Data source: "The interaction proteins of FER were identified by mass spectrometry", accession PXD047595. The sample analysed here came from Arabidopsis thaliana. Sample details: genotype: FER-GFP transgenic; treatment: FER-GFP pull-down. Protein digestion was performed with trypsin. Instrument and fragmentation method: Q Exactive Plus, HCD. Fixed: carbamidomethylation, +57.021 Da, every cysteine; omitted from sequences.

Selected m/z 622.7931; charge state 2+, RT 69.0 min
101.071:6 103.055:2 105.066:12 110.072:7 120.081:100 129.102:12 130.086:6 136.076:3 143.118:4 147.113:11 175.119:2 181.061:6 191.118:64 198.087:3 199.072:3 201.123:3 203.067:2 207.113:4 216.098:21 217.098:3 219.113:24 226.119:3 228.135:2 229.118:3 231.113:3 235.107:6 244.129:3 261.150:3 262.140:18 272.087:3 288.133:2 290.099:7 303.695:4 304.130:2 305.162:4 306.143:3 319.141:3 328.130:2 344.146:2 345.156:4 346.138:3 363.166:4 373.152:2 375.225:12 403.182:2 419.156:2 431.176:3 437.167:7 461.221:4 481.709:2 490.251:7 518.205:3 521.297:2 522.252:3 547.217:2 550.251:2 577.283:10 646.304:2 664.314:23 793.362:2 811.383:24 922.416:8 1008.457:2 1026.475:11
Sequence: AFSQFSSDLDK (99%)
Modifications: none | Chemical formula: C55H81N13O20 | Calculated mass: 1243.5721 Da | Bonds covered: 9 of 10 | Species: Arabidopsis thaliana | Measured neutral mass: 1243.572 Da | Residues the ladder does not order: A1-F2
Ion assignments:
  101.071 immonium Q
  120.081 immonium F
  129.102 y1-18
  130.086 y1-17
  147.113 y1
  191.118 a2
  198.087 int(SQ-18)
  201.123 int(DL-28)
  203.067 int(SD)
  207.113 int(FS-28)
  216.098 int(SQ)
  217.098 int(FS-18)
  219.113 b2
  229.118 int(DL)
  235.107 int(FS)
  244.129 y2-18
  262.140 y2
  272.087 int(SSD-18)
  288.133 b3-18
  290.099 int(SSD)
  306.143 b3
  344.146 int(DLD)
  345.156 int(FSQ-18)
  363.166 int(FSQ)
  375.225 y3
  403.182 int(SSDL)
  431.176 int(SDLD)
  437.167 int(FSSD)
  461.221 y8-18^2
  490.251 y4
  577.283 y5
  646.304 y6-18
  664.314 y6
  811.383 y7
  922.416 y8-17
  1008.457 y9-18
  1026.475 y9